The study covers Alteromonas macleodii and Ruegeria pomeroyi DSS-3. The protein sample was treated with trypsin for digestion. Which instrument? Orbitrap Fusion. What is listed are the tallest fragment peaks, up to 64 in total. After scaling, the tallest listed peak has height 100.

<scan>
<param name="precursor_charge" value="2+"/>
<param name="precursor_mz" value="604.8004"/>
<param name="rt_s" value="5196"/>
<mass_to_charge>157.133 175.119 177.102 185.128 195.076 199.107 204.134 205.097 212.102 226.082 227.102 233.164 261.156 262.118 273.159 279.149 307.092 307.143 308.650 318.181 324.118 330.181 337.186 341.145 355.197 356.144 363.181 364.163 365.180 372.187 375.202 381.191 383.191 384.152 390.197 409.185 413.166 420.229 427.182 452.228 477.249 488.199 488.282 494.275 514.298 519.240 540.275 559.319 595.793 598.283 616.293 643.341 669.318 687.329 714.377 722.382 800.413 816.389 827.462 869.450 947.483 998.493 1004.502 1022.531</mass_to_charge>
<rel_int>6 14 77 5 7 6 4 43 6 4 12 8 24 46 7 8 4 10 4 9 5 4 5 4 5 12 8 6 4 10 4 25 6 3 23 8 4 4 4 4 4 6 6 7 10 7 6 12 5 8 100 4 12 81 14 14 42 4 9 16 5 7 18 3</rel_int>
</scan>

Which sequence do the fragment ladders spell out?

Precursor m/z 604.8004, charge 2+, neutral mass 1207.586 Da.

The y-ion series, read from the C-terminus, with a start of 19.018 (water plus a proton):
y2 204.134: +185.116 = a gap consistent with G + K
y3 261.156: +57.022 = G
y4 390.197: +129.041 = E
y5 519.240: +129.043 = E
y6 616.293: +97.053 = P
y7 687.329: +71.036 = A
y8 800.413: +113.084 = L/I
y9 947.483: +147.070 = F
y10 1004.502: +57.019 = G
Subtracting the last y ion from MH+: 204.09 = a gap consistent with F + G

b ions: N-terminus first, starting mass one proton (1.007):
b2 205.097: +204.090 = a gap consistent with F + G
b3 262.118: +57.021 = G
b4 409.185: +147.067 = F

Partial sequence: (204.090 Da)GFLAPEEG(185.116 Da). L is written for L/I.

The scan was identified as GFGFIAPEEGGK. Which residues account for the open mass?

GF accounts for the 204.090 gap (calc. 204.090).
GK accounts for the 185.116 gap (calc. 185.116).
Peptide mass: 1207.587 Da (calculated).

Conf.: 99%
Fragment matches: 204.134: y2, 261.156: y3, 390.197: y4, 519.240: y5, 616.293: y6, 308.650: y6²⁺, 687.329: y7, 800.413: y8, 947.483: y9, 1004.502: y10, 205.097: b2, 262.118: b3, 409.185: b4, 372.187: y4-H2O, 598.283: y6-H2O, 669.318: y7-H2O, 177.102: a2, 381.191: a4, 595.793: parent-H2O²⁺, 157.133: internal IA-CO, 185.128: internal IA, 199.107: internal PE-CO, 227.102: internal PE, 318.181: internal GFI, 356.144: internal PEE, 413.166: internal PEEG, 427.182: internal APEE
Likely co-fragmented peptide: NPEFYAALER/2 at m/z 605.30, with 175.119: y1, 212.102: b2, 341.145: b3, 488.282: y4, 559.319: y5, 722.382: y6, 869.450: y7, 998.493: y8